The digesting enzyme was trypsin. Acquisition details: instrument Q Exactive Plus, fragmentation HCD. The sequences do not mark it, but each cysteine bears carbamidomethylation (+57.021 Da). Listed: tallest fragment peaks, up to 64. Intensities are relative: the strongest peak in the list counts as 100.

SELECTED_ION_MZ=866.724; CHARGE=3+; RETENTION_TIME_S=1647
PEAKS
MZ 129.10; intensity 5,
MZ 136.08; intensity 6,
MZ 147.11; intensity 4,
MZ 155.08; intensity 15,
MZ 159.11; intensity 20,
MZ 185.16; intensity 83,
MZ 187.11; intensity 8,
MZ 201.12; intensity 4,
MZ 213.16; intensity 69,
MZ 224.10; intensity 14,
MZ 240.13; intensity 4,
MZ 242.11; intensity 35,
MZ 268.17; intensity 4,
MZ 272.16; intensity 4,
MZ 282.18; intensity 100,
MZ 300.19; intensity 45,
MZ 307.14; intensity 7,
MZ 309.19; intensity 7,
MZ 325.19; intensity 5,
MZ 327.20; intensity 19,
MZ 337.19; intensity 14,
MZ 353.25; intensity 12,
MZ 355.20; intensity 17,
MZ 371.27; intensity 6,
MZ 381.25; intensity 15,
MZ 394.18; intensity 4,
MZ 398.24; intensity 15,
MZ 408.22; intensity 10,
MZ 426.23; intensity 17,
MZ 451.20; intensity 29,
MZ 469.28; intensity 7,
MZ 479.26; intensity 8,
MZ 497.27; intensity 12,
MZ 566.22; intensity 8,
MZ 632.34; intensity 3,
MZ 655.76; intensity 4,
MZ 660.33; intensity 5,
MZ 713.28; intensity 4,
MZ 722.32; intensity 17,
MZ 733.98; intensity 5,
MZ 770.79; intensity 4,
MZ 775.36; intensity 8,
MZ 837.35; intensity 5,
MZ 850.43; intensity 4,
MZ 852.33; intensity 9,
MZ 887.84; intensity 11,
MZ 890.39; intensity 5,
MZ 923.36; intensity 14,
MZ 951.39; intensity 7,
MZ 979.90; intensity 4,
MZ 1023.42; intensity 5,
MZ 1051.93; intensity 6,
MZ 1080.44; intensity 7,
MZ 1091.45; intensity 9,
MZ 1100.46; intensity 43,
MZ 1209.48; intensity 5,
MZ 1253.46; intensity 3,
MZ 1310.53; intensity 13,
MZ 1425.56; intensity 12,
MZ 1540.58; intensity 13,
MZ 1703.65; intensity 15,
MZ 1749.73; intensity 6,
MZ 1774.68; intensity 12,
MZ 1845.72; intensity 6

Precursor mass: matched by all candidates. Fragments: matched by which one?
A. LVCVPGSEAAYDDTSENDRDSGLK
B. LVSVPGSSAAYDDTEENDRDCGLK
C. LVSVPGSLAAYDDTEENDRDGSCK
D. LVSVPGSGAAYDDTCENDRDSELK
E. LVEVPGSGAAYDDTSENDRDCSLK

LVSVPGSLAAYDDTEENDRDGSCK, listed as C. Counting the matched b and y ions gives 3 for A, 8 for B, 28 for C, 8 for D and 2 for E.

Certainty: very strong, 99%
Labelled peaks:
y1-H2O: 129.10
Y immonium: 136.08
y1: 147.11
int. PG: 155.08
int. VS-CO: 159.11
a2: 185.16
int. VS: 187.11
int. SL: 201.12
b2: 213.16
int. PGS-H2O: 224.10
int. PGS: 242.11
int. SLA: 272.16
b3-H2O: 282.18
b3: 300.19
y2: 307.14
int. PGSL: 355.20
b4-H2O: 381.25
y3: 394.18
int. PGSLA: 426.23
y4: 451.20
int. PGSLAA: 497.27
y5: 566.22
y11++: 655.76
y12++: 713.28
y6: 722.32
y13++: 770.79
y7: 837.35
y14++: 852.33
y15++: 887.84
y16++: 923.36
y8: 951.39
y17++: 979.90
y18++: 1023.42
y19++: 1051.93
y9: 1080.44
y20-H2O++: 1091.45
y20++: 1100.46
y10: 1209.48
y11: 1310.53
y12: 1425.56
y13: 1540.58
y14: 1703.65
y15: 1774.68
y16: 1845.72